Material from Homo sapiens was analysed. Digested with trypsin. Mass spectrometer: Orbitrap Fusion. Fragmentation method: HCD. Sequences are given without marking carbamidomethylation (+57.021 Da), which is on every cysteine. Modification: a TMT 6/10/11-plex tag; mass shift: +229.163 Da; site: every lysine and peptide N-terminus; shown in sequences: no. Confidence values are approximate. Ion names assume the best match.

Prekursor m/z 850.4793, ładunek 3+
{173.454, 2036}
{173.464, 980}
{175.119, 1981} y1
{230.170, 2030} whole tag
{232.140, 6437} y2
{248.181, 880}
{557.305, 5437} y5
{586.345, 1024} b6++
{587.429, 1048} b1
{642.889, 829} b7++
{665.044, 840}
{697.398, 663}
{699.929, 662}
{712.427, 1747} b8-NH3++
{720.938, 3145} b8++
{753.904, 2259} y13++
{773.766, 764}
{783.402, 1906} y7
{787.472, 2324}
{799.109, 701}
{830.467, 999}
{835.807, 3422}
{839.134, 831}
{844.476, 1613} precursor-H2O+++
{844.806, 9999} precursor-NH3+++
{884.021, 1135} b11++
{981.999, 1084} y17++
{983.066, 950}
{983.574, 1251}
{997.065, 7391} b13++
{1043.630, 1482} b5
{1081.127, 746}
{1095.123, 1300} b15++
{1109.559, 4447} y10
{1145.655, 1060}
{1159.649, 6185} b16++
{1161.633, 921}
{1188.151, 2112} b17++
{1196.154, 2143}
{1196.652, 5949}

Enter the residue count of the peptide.
It has 18 residues.

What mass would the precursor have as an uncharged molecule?
2548.416 Da, calculated as (m/z − 1.00728) × 3.

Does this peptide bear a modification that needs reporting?
No reportable modification.

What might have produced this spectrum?
1. KQAQEQLRPQTPEPVEGR (firm)

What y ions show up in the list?
y1, y2, y5, y7, y10, y13 and y17.

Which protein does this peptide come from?
Radial spoke head protein 3 homolog (RSPH3, Q86UC2), residues 233 to 250.